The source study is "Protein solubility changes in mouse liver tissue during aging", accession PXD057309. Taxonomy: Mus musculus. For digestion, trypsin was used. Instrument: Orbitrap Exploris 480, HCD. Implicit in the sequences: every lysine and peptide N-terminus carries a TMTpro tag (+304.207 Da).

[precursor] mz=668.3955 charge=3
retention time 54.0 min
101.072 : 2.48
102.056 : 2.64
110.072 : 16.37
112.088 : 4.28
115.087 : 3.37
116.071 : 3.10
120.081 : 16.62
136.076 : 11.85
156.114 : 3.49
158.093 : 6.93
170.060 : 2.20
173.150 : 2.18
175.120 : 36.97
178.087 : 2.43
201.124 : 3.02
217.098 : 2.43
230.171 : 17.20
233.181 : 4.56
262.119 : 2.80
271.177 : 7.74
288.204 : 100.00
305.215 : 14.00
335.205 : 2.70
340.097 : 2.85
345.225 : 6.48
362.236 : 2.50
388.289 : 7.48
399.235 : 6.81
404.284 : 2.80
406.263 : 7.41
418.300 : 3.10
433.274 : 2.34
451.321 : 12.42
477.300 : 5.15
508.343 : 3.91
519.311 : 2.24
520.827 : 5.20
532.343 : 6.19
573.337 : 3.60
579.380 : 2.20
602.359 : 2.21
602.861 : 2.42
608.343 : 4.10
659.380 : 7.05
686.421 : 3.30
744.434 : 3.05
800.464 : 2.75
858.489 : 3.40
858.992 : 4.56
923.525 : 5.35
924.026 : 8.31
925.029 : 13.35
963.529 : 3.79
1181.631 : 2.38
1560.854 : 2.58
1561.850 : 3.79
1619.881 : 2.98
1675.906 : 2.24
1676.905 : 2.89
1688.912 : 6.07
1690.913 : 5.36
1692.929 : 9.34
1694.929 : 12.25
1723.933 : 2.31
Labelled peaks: 175.120 y1+ +R; 288.204 y2+ +L; 573.337 y5+ +GLD; 686.421 y6+ +L; 800.464 y7+ +N; 963.529 y8+ +Y; 406.263 b1+ +T; 477.300 b2+ +A; 608.343 b3+ +M; 520.827 b4++ +K; 602.359 b5++ +Y; 659.380 b6++ +N; 744.434 b8++ +LG; 858.489 b10++ +LD; 158.093 y1-NH3+; 271.177 y2-NH3+; 335.205 y6-NH3++; 112.088 imm. R-NH3; 136.076 imm. Y; 305.215 cleaved tag; 602.861 b5++ iso1; 858.992 b10++ iso1
ID: TAMKYNLGLDLR
Chance of being right: 0.99
PTMs: only the fixed ones
Monoisotopic mass: 2002.1531 Da
Protein match: Glutamate dehydrogenase 1, mitochondrial (Glud1, P26443)
Position in protein: 524-535
Precursor neutral mass: 2002.165 Da
Order taken from the database: L9-D10